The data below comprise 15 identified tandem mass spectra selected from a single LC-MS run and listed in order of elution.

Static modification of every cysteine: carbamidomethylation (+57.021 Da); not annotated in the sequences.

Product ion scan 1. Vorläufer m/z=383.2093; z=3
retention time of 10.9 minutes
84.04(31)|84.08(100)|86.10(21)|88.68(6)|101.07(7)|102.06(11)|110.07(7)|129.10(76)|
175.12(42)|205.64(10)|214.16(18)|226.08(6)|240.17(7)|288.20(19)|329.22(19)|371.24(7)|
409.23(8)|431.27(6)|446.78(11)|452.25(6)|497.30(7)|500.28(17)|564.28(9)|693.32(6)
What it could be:
1. KKTPEEM(+15.99)LR	0.99
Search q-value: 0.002 | Residues the ladder does not order: T3-P4, E6-M7
Peaks accounted for:
mz,ion
84.04,E-H2O immonium
84.08,K-NH3 immonium
86.10,L/I immonium
102.06,E immonium
129.10,b2^2
175.12,y1
240.17,b2-NH3
288.20,y2
371.24,y3-CH4SO
500.28,y4-CH4SO
564.28,y4
693.32,y5

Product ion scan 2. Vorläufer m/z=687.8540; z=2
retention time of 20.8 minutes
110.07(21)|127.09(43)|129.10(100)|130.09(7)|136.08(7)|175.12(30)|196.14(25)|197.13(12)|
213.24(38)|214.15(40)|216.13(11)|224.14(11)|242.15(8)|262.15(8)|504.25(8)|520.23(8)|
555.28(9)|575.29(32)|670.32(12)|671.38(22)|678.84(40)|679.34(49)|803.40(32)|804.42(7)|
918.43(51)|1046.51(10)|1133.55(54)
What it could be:
1. QLSKDDIANQSR	0.99
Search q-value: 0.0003 | Residues the ladder does not order: Q1-L2, D6-I7, N9-Q10
Peaks accounted for:
mz,ion
175.12,y1
214.15,a2
216.13,internal SK
224.14,b2-H2O
242.15,b2
262.15,y2
504.25,y4
555.28,b5-NH3
575.29,y5
678.84,precursor-H2O^2
679.34,precursor-NH3^2
803.40,y7
918.43,y8
1046.51,y9
1133.55,y10

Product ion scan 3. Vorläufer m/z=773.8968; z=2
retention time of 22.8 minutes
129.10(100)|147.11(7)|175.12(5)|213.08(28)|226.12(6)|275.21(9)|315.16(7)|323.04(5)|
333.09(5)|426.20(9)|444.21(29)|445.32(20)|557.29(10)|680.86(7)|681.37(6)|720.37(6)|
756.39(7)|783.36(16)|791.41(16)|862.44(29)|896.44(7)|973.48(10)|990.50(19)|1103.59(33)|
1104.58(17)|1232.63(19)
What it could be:
1. ADKEIQAACDGLKK	0.99
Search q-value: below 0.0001 | Residues the ladder does not order: A1-D2, C9-D10, G11-L12
Peaks accounted for:
mz,ion
129.10,y1-H2O
147.11,y1
275.21,y2
315.16,b3
333.09,internal CDG
426.20,b4-H2O
444.21,b4
445.32,y4
557.29,b5
680.86,y12^2
720.37,y6
756.39,b7
791.41,y7
862.44,y8
973.48,y9-NH3
990.50,y9
1103.59,y10
1232.63,y11

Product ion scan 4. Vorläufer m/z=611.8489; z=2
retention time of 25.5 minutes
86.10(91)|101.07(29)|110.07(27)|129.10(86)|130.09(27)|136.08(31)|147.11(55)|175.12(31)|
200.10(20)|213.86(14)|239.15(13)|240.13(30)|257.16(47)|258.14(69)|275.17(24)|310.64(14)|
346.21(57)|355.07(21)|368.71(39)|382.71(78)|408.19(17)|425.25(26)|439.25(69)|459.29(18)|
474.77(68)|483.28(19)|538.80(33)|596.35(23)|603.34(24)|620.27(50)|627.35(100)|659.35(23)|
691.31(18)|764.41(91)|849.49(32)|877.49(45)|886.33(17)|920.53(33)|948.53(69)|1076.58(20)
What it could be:
1. LERLDHLAQK	0.99
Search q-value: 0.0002 | Residues the ladder does not order: L1-D5
Peaks accounted for:
mz,ion
86.10,L/I immonium
101.07,Q immonium
110.07,H immonium
129.10,y1-H2O
130.09,y1-NH3
147.11,y1
200.10,internal AQ
257.16,y2-H2O
258.14,y2-NH3
275.17,y2
346.21,y3
382.71,b6^2
439.25,b7^2
459.29,y4
474.77,b8^2
538.80,b9^2
596.35,y5
603.34,precursor-NH3^2
627.35,b5
764.41,b6
849.49,a7
877.49,b7
920.53,a8
948.53,b8
1076.58,b9

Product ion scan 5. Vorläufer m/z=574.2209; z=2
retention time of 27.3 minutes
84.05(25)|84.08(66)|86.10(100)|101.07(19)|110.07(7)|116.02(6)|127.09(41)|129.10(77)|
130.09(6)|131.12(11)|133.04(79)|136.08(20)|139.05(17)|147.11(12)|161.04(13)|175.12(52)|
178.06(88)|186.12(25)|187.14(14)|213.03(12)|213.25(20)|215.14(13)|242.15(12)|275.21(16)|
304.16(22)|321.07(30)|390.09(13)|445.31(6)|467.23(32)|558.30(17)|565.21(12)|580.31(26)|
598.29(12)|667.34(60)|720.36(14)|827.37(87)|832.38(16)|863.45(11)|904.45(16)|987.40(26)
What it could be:
1. CCCSLYER	0.99
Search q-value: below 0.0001 | Residues the ladder does not order: none
Peaks accounted for:
mz,ion
84.05,E-H2O immonium
86.10,L/I immonium
133.04,a1
136.08,Y immonium
175.12,y1
304.16,y2
321.07,b2
467.23,y3
565.21,precursor-H2O^2
580.31,y4
667.34,y5
827.37,y6
987.40,y7

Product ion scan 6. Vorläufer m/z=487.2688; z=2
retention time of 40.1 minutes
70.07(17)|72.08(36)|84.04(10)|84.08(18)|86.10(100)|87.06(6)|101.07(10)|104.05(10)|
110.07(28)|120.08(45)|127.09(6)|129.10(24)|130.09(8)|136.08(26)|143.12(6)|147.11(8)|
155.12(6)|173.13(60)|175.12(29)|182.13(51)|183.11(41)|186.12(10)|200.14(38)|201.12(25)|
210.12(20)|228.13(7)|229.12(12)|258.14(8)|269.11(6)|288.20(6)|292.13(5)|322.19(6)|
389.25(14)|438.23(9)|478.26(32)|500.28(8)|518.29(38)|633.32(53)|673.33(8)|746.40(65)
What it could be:
1. QVLDETLR	0.99
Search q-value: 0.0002 | Residues the ladder does not order: Q1-V2
Peaks accounted for:
mz,ion
72.08,V immonium
84.04,E-H2O immonium
86.10,L/I immonium
101.07,a1
175.12,y1
200.14,a2
201.12,internal LD-CO
210.12,b2-H2O
228.13,b2
229.12,internal LD
288.20,y2
389.25,y3
438.23,b4-H2O
478.26,precursor-H2O^2
500.28,y4-H2O
518.29,y4
633.32,y5
746.40,y6

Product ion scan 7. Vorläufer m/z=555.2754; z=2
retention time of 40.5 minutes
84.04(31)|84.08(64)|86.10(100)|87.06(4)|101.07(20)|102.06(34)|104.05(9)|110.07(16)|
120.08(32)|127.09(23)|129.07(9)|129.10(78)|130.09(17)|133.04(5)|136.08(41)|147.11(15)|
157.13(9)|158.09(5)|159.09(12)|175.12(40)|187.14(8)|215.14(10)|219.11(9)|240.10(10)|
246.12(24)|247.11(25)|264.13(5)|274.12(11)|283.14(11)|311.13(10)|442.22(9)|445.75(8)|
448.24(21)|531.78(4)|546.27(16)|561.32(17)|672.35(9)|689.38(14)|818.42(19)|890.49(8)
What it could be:
1. QYEQICIR	0.99
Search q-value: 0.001 | Residues the ladder does not order: Q1-Y2, C6-I7
Peaks accounted for:
mz,ion
84.04,E-H2O immonium
86.10,L/I immonium
101.07,a1
102.06,E immonium
133.04,C(cam) immonium
136.08,Y immonium
158.09,y1-NH3
175.12,y1
264.13,a2
274.12,b2-H2O
448.24,y3
546.27,precursor-H2O^2
561.32,y4
672.35,y5-NH3
689.38,y5
818.42,y6

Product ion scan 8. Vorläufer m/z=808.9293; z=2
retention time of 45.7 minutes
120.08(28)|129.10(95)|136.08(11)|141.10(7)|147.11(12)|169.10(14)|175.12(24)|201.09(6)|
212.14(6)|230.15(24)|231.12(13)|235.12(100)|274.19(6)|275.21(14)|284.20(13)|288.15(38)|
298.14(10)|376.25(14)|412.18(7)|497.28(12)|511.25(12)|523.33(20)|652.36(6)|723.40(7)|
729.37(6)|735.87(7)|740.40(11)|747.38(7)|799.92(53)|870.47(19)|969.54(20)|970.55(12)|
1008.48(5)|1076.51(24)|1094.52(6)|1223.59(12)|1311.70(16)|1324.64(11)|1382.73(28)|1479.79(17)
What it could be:
1. HPAENVVFAEFTKK	0.99
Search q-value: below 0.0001 | Residues the ladder does not order: E4-V6
Peaks accounted for:
mz,ion
120.08,F immonium
129.10,y1-H2O
141.10,internal PA-CO
147.11,y1
169.10,internal PA
201.09,internal AE
212.14,internal TK-H2O
230.15,internal TK
235.12,b2
275.21,y2
288.15,b3-H2O
298.14,internal PAE
376.25,y3
412.18,internal PAEN
511.25,internal PAENV
523.33,y4
652.36,y5
723.40,y6
729.37,b7-H2O
735.87,b13^2
740.40,y13^2
747.38,b7
799.92,precursor-H2O^2
870.47,y7
969.54,y8
1076.51,b10-H2O
1094.52,b10
1223.59,b11-H2O
1311.70,y11
1324.64,b12-H2O
1382.73,y12
1479.79,y13

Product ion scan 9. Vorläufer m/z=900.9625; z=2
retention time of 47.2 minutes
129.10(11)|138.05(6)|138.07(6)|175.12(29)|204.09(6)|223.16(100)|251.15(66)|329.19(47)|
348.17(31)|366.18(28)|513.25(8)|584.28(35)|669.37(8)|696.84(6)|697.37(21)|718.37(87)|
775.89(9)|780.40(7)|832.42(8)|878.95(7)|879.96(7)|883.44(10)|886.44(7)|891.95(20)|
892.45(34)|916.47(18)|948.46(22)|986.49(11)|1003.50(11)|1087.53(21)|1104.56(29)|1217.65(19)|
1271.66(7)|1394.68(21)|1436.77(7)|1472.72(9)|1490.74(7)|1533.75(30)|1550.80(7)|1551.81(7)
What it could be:
1. HIDFALTSPYGGGRPGR	0.99
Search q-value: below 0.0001 | Residues the ladder does not order: P9-R14, P15-G16
Peaks accounted for:
mz,ion
175.12,y1
223.16,a2
251.15,b2
329.19,y3
348.17,b3-H2O
366.18,b3
513.25,b4
584.28,b5
669.37,a6
697.37,b6
718.37,y14^2
775.89,y15^2
780.40,b7-H2O
832.42,y16^2
891.95,precursor-H2O^2
892.45,precursor-NH3^2
916.47,y9
986.49,y10-NH3
1003.50,y10
1087.53,y11-NH3
1104.56,y11
1271.66,y13-NH3
1472.72,b14
1533.75,y15-NH3

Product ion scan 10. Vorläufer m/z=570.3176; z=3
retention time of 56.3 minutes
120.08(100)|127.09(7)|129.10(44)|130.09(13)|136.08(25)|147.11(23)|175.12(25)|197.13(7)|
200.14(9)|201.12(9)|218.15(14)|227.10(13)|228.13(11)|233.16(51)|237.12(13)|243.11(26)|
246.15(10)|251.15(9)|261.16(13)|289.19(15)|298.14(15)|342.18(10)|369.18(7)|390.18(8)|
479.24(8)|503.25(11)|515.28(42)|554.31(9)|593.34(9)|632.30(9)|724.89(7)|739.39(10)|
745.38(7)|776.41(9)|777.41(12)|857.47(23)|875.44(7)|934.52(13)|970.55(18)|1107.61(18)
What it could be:
1. LFNQVHLTQLPEAAK	0.99
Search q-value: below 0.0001 | Residues the ladder does not order: L1-F2, N3-Q4, T8-L10, P11-E12
Peaks accounted for:
mz,ion
120.08,F immonium
129.10,y1-H2O
130.09,y1-NH3
147.11,y1
200.14,y2-H2O
201.12,y2-NH3
218.15,y2
227.10,internal PE
228.13,internal QV
233.16,a2
243.11,internal NQ
251.15,internal HL
261.16,b2
289.19,y3
298.14,internal PEA
342.18,internal NQV
369.18,internal PEAA
390.18,internal FNQ
479.24,internal NQVH
503.25,b4
515.28,y5
554.31,y10^2
724.89,y13^2
739.39,b6
857.47,y8
970.55,y9
1107.61,y10

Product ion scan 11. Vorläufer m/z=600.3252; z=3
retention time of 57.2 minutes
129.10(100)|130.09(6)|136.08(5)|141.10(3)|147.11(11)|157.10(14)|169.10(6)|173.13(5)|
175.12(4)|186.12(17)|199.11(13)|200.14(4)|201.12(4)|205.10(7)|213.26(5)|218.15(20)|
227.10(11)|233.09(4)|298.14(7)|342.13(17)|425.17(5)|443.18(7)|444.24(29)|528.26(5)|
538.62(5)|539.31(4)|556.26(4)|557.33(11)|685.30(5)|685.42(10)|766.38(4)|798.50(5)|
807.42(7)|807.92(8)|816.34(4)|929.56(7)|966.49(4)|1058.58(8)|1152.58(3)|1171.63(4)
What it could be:
1. GKPEDTLEMLKLPEAK	0.99
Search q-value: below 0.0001 | Residues the ladder does not order: G1-K2, P3-L7, E8-M9, P13-E14
Peaks accounted for:
mz,ion
129.10,y1-H2O
130.09,y1-NH3
147.11,y1
169.10,b2-NH3
186.12,b2
200.14,y2-H2O
201.12,y2-NH3
218.15,y2
298.14,internal PEA
342.13,internal PED
443.18,internal PEDT
444.24,y4
538.62,y14^3
539.31,y5-H2O
556.26,internal PEDTL
557.33,y5
685.30,internal PEDTLE
685.42,y6
798.50,y7
807.42,y14^2
807.92,y14^2 13C
1058.58,y9

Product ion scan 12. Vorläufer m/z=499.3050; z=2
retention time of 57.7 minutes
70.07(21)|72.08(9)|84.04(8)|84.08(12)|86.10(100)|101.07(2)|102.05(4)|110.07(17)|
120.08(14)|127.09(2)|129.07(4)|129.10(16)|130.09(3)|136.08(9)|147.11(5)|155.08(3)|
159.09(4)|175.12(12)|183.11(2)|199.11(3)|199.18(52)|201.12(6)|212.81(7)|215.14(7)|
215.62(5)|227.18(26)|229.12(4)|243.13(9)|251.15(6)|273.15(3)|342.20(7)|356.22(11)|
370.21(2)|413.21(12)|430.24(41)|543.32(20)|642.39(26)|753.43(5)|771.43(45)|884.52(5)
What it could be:
1. LLEVLPTGR	0.99
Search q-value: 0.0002 | Residues the ladder does not order: P6-G8
Peaks accounted for:
mz,ion
70.07,P immonium
72.08,V immonium
84.04,E-H2O immonium
86.10,L/I immonium
102.05,E immonium
175.12,y1
199.11,internal PT
199.18,a2
201.12,internal EV-CO
215.14,internal LE-CO
215.62,y4^2
227.18,b2
229.12,internal EV
243.13,internal LE
342.20,internal LEV
356.22,b3
413.21,y4-NH3
430.24,y4
543.32,y5
642.39,y6
753.43,y7-H2O
771.43,y7
884.52,y8

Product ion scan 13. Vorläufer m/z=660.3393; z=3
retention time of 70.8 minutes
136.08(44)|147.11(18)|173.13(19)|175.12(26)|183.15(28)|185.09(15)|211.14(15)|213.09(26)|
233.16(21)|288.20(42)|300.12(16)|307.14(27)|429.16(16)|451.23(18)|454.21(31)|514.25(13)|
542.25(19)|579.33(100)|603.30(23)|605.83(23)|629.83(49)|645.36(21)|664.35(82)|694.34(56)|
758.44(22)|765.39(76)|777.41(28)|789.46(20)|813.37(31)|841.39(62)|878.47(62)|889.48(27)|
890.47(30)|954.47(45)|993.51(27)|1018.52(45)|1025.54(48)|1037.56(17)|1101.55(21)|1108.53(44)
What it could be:
1. KPM(+15.99)TGYFLFLADFREK	0.90
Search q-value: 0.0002 | Residues the ladder does not order: K1-F7, A11-D12, F13-E15
Peaks accounted for:
mz,ion
136.08,Y immonium
147.11,y1
579.33,y4
765.39,y6
841.39,b7
878.47,y7
890.47,b8-CH4SO
954.47,b8
1025.54,y8
1101.55,b9

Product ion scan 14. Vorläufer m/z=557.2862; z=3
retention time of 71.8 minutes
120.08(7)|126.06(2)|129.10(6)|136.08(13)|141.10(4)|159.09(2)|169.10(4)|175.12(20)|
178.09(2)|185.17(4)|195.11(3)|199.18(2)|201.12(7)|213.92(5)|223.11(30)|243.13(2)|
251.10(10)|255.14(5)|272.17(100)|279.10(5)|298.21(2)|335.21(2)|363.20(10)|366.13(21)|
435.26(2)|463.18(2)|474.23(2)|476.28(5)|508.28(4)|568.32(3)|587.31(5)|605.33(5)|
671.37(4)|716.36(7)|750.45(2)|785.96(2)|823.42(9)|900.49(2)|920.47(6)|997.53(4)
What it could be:
1. SYDIPPPALELSDPR	0.99
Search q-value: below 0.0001 | Residues the ladder does not order: S1-Y2, I4-P6, P7-L9, S12-D13
Peaks accounted for:
mz,ion
136.08,Y immonium
141.10,internal PA-CO
169.10,internal PA
175.12,y1
195.11,internal PP
201.12,internal LS
223.11,a2
243.13,internal LE
251.10,b2
255.14,y2-NH3
272.17,y2
279.10,internal YD
363.20,internal PPPA
366.13,b3
474.23,y4
476.28,internal PPPAL
508.28,internal PPALE
587.31,y5
605.33,internal PPPALE
716.36,y6
997.53,y9

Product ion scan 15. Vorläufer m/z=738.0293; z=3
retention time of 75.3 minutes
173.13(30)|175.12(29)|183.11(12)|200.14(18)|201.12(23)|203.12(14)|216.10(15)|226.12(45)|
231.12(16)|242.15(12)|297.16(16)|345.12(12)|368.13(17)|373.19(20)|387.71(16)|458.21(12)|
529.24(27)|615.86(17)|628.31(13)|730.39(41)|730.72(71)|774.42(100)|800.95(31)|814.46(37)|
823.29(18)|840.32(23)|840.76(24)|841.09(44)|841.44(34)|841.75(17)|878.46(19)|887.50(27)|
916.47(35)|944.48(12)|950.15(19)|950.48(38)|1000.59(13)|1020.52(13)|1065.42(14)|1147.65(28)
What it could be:
1. M(+15.99)GYAGNTEPQFIIPSCIAVK	0.90
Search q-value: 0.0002 | Residues the ladder does not order: M1-Y3, A4-E8, P9-Q10, P14-K20
Peaks accounted for:
mz,ion
345.12,internal PSC
368.13,b3
373.19,internal PQF
387.71,y7^2
458.21,internal IPSC
529.24,internal PSCIA
628.31,internal PSCIAV
774.42,y7
823.29,b8-NH3
840.32,b8
878.46,y16-H2O^2
887.50,y8
1000.59,y9
1147.65,y10

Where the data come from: The sample was taken from Dreissena polymorpha. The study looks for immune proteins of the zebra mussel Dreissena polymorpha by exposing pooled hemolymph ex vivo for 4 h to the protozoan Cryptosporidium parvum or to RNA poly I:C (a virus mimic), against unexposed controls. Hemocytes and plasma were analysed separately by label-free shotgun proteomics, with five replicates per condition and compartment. Protein cleavage by trypsin. Mass spectrometer: Q Exactive HF.